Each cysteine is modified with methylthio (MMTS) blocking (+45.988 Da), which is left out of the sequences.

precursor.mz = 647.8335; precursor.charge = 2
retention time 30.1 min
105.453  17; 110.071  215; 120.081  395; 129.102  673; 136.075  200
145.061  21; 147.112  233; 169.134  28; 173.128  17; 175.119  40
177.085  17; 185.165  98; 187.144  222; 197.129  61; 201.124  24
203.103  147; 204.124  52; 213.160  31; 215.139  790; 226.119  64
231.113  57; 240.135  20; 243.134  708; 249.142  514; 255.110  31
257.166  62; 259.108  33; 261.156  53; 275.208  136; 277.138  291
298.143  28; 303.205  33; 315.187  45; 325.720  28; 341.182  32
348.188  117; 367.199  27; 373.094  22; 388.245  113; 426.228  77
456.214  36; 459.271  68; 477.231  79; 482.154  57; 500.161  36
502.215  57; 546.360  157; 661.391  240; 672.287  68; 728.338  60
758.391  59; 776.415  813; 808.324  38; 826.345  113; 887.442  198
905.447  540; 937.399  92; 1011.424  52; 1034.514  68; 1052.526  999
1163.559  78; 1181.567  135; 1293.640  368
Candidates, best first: {"LEFEN(+0.98)DSALKK": 0.99}
PTMs: deamidation on N5 | Elemental formula: C57H91N13O21 | Monoisotopic mass: 1293.6452 Da | Cleavages seen: 7 of 10 | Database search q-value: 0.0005
Explained peaks: y1+ = 147.112, y2+ = 275.208, y5+ = 546.360, y6+ = 661.391, y7+ = 776.415, y9+ = 1052.526, y10+ = 1181.567, b2+ = 243.134, y1-H2O+ = 129.102, y8-H2O+ = 887.442, y9-H2O+ = 1034.514, y10-H2O+ = 1163.559, a2+ = 215.139, imm F = 120.081

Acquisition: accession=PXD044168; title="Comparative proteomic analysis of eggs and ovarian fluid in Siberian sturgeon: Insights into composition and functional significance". The sample was prepared from Acipenser baerii. Proteins were proteolysed with trypsin. Instrument = Orbitrap Exploris 480.